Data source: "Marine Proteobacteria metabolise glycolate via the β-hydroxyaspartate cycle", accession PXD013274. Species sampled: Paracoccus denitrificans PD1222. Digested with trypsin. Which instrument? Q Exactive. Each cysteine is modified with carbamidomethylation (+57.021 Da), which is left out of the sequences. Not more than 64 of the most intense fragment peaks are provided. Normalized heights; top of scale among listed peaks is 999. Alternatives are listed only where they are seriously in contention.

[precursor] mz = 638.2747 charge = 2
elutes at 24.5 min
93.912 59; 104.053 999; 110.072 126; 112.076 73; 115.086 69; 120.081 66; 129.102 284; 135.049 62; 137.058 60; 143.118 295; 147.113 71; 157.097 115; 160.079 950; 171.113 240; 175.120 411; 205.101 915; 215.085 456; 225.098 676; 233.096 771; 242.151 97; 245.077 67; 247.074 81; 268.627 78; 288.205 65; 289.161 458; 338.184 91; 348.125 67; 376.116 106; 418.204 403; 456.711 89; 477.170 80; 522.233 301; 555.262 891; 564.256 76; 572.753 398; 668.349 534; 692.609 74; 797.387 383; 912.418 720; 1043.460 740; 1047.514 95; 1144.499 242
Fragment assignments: imm(M) (104.053), imm(H) (110.072), y1 (175.120), a2 (205.101), b2-H2O (215.085), b2 (233.096), DE internal (245.077), MD internal (247.074), y2 (289.161), TMD internal (348.125), MDE internal (376.116), y3 (418.204), y7 2+ (456.711), y8 2+ (522.233), y4 (555.262), y9 2+ (572.753), y5 (668.349), y6 (797.387), y7 (912.418), y8 (1043.460), y9 (1144.499)
Shortlist:
* MTMDELHENR - confident, 99%
Chemical formula: C50H82N16O19S2
Error: -2.7 ppm
Matched intensity: 71%
Backbone bonds with an ion: 9 of 9
Taxon: Paracoccus denitrificans
Neutral mass: 1274.535 Da